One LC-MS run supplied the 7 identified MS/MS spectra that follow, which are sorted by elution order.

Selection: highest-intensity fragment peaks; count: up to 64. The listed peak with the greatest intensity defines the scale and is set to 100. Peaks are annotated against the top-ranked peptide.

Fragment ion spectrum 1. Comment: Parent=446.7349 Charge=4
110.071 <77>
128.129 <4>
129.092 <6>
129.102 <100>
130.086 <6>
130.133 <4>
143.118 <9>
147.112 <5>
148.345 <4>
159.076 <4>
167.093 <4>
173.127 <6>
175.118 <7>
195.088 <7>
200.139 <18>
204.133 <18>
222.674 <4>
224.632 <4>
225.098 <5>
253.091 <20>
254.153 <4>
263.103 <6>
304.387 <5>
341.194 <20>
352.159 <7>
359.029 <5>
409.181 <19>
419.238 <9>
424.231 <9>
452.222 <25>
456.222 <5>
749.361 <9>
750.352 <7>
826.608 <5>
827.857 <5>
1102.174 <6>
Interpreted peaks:
147.11  y1
204.13  y2
341.19  y3
456.22  y4
749.36  y7
200.14  b2
452.22  b4
129.10  y1-18
130.09  y1-17
424.23  a4
352.16  internal-DHV
409.18  internal-GHVD
110.07  imm H
Candidate peptides:
- AKDHVNLGTVGHVDHGK (probable)
PTMs: none; Mass error: -1.1 ppm; Order taken from the database: A1-K2, D3-H4, V5-V10, G11-V13

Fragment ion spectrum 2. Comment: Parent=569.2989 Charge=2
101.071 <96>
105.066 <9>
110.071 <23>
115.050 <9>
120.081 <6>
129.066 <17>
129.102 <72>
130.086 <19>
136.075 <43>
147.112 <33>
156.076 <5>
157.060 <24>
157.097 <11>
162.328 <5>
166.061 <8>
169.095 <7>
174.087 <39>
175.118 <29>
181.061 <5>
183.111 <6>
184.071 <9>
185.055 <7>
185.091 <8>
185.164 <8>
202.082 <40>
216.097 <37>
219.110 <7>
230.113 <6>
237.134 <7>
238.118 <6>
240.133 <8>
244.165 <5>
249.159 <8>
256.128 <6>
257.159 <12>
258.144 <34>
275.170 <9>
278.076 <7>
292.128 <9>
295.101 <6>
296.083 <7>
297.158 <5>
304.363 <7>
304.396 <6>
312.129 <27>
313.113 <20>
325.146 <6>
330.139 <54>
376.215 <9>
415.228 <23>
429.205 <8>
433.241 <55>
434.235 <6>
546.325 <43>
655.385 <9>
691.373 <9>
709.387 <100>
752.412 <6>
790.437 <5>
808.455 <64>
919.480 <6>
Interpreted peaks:
147.11  y1
275.17  y2
376.22  y3
433.24  y4
546.33  y5
709.39  y6
808.46  y7
202.08  b2
330.14  b3
429.21  b4
129.10  y1-18
130.09  y1-17
257.16  y2-18
258.14  y2-17
415.23  y4-18
691.37  y6-18
790.44  y7-18
919.48  y8-17
184.07  b2-18
185.06  b2-17
312.13  b3-18
313.11  b3-17
174.09  a2
216.10  internal-SQ
230.11  internal-TQ
101.07  imm Q
136.08  imm Y
Candidate peptides:
- NSQVYLGTQK (secure)
PTMs: none; Mass error: +0.6 ppm; Order taken from the database: N1-S2

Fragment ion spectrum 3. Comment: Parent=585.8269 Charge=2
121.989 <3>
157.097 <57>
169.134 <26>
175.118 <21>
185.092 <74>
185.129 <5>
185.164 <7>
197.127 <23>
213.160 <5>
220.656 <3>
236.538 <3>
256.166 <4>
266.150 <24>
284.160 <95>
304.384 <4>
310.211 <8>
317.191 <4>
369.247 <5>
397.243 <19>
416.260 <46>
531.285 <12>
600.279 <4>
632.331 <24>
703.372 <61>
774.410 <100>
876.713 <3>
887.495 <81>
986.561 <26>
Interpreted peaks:
175.12  y1
317.19  y3
416.26  y4
531.29  y5
632.33  y6
703.37  y7
774.41  y8
887.50  y9
986.56  y10
185.09  b2
284.16  b3
397.24  b4
266.15  b3-18
157.10  a2
256.17  a3
369.25  a4
169.13  internal-PV-28
185.13  internal-LA
185.16  internal-VL-28
197.13  internal-PV
213.16  internal-VL
310.21  internal-PVL
Candidate peptides:
- SPVLAATDVAAR (secure)
PTMs: none; Mass error: -1.0 ppm; Order taken from the database: S1-P2

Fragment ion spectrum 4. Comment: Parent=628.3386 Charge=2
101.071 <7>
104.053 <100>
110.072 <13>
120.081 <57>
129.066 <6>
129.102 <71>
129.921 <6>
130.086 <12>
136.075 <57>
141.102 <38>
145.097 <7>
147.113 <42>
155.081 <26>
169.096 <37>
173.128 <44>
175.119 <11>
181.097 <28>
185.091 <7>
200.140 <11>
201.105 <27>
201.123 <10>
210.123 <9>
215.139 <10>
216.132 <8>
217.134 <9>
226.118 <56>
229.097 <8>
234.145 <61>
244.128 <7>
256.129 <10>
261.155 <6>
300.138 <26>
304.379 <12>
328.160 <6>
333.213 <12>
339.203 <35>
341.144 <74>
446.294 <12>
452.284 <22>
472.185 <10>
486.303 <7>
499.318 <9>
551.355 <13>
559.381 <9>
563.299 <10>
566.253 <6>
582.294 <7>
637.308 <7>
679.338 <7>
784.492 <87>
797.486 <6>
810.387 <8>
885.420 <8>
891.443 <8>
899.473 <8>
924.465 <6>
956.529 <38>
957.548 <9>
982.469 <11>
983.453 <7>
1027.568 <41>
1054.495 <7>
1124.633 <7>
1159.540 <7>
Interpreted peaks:
147.11  y1
234.15  y2
333.21  y3
446.29  y4
559.38  y5
784.49  y7
956.53  y9
1027.57  y10
1124.63  y11
229.10  b2
300.14  b3
472.19  b5
810.39  b8
129.10  y1-18
130.09  y1-17
216.13  y2-18
201.11  a2
226.12  internal-PAG
339.20  internal-PQI
341.14  internal-DPQ
452.28  internal-PQIL
551.36  internal-PQILV
566.25  internal-PAGDPQ
101.07  imm Q
104.05  imm M
Candidate peptides:
- MPAGDPQILVSK (secure)
PTMs: none; Mass error: -1.2 ppm; Order taken from the database: G4-D5, P6-Q7

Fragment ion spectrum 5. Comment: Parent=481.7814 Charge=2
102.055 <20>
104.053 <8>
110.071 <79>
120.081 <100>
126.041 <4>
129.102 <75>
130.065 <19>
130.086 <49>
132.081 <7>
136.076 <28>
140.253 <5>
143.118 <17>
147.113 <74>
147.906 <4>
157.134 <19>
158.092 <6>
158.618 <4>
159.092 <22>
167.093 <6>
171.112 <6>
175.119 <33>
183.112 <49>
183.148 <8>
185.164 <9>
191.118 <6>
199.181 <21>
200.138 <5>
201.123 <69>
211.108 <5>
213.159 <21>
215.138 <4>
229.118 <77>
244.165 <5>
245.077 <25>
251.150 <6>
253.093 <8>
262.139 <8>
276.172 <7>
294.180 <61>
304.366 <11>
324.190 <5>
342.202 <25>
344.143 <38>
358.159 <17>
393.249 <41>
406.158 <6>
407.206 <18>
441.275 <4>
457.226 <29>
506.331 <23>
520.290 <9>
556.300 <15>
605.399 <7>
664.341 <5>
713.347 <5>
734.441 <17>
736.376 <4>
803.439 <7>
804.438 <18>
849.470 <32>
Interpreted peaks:
147.11  y1
294.18  y2
393.25  y3
506.33  y4
605.40  y5
734.44  y6
849.47  y7
229.12  b2
358.16  b3
457.23  b4
129.10  y1-18
130.09  y1-17
276.17  y2-18
211.11  b2-18
201.12  a2
185.16  internal-VI-28
213.16  internal-VI
245.08  internal-DE
324.19  internal-EVI-18
342.20  internal-EVI
344.14  internal-DEV
102.06  imm E
120.08  imm F
Candidate peptides:
- LDEVIVFK (secure)
PTMs: none; Mass error: -0.2 ppm; Order taken from the database: none

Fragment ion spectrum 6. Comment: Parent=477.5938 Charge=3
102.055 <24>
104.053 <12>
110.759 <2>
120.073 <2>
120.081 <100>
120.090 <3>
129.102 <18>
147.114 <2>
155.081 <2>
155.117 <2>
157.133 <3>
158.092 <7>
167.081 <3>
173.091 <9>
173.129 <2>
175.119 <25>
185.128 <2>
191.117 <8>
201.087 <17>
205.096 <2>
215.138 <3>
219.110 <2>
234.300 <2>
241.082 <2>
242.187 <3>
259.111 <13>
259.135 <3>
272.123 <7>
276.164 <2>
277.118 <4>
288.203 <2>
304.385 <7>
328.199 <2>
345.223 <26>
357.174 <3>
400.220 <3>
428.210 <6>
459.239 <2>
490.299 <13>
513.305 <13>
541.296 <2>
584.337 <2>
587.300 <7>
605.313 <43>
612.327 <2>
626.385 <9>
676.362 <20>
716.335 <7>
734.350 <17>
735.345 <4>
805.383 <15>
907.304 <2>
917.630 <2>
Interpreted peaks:
175.12  y1
288.20  y2
345.22  y3
605.31  y5
734.35  y6
805.38  y7
242.19  b2
513.31  b5
626.39  b6
158.09  y1-17
328.20  y3-17
459.24  y4-17
587.30  y5-18
716.34  y6-18
272.12  internal-AEA
400.22  internal-KAEA
102.06  imm E
104.05  imm M
Candidate peptides:
- IKAEAIAEEMGLR (secure)
PTMs: none; Mass error: -0.2 ppm; Order taken from the database: I1-K2, A3-A5, E9-M10

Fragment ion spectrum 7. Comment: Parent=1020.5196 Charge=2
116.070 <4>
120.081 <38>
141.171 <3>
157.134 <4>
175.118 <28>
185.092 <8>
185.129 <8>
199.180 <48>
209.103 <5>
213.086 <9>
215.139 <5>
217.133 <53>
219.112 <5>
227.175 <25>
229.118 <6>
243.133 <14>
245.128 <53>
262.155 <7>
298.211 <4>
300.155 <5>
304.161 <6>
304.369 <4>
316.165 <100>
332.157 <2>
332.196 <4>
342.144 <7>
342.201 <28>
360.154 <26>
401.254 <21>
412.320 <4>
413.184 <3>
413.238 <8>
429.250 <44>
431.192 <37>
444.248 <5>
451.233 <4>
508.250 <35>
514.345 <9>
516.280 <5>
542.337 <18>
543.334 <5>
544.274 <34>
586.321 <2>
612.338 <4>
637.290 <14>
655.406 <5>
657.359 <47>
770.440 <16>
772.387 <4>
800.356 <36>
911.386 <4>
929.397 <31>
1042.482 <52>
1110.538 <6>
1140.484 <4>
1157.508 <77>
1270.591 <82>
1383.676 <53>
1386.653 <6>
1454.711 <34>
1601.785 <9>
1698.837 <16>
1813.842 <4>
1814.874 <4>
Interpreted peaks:
175.12  y1
304.16  y2
451.23  y3
508.25  y4
637.29  y5
800.36  y6
929.40  y7
1042.48  y8
1157.51  y9
1270.59  y10
1383.68  y11
1454.71  y12
1601.79  y13
1698.84  y14
227.18  b2
342.20  b3
586.32  b5
657.36  b6
770.44  b7
911.39  y7-18
1140.48  y9-17
199.18  a2
157.13  internal-AL-28
185.09  internal-DP-28
185.13  internal-AL
213.09  internal-DP
215.14  internal-LE-28
217.13  internal-PF-28
219.11  internal-FA
229.12  internal-LD
243.13  internal-LE
245.13  internal-PF
298.21  internal-ALL
316.17  internal-PFA
332.20  internal-FAL
360.15  internal-DPF
413.24  internal-ALLD
429.25  internal-PFAL
431.19  internal-DPFA
120.08  imm F
Candidate peptides:
- LLDPFALLDLEYEGFER (secure)
PTMs: none; Mass error: -0.3 ppm; Order taken from the database: none

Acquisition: The sample analysed here came from Prorocentrum donghaiense. The sample: material: cells (field phytoplankton); setting: coastal sea, dinoflagellate bloom area; extract: tryptic peptides, high-pH reversed-phase fraction. Proteins were subjected to digestion with trypsin. The instrument was Q Exactive HF, and the fragmentation method was HCD.